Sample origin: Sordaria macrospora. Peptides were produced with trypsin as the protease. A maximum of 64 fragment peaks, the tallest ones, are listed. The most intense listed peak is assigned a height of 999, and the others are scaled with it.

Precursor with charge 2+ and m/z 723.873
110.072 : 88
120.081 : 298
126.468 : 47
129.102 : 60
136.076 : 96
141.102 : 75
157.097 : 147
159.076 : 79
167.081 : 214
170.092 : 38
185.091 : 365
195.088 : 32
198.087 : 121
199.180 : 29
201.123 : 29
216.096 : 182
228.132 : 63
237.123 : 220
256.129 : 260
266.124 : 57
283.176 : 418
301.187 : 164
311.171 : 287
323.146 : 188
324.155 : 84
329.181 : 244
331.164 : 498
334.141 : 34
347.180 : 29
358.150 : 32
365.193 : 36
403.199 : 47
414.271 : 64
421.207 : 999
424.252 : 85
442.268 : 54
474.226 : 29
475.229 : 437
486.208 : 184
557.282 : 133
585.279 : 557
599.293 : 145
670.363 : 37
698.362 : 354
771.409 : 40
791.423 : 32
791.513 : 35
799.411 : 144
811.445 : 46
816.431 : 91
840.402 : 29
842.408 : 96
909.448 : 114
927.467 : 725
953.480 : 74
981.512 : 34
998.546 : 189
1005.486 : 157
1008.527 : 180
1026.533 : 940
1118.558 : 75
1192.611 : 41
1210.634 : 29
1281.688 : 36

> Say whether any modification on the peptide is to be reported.
Negative.

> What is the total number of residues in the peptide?
The peptide has 14 residues.

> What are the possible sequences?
{"GGTIIYGHQVPSAF": "almost certain"}

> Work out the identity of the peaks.
237.123 is y2 | 324.155 is y3 | 421.207 is y4 | 842.408 is y8 | 1005.486 is y9 | 1118.558 is y10 | 216.096 is b3 | 329.181 is b4 | 442.268 is b5 | 799.411 is b8 | 927.467 is b9 | 1026.533 is b10 | 403.199 is y4-18 | 198.087 is b3-18 | 311.171 is b4-18 | 424.252 is b5-18 | 909.448 is b9-18 | 1008.527 is b10-18 | 1192.611 is b12-18 | 301.187 is a4 | 414.271 is a5 | 771.409 is a8 | 998.546 is a10 | 157.097 is int PS-28 | 159.076 is int GT | 167.081 is int PS-18 | 185.091 is int PS | 195.088 is int GH | 228.132 is int QV | 256.129 is int PSA | 266.124 is int HQ | 323.146 is int GHQ | 358.150 is int YGH | 365.193 is int HQV | 486.208 is int YGHQ | 110.072 is H immonium | 120.081 is F immonium | 136.076 is Y immonium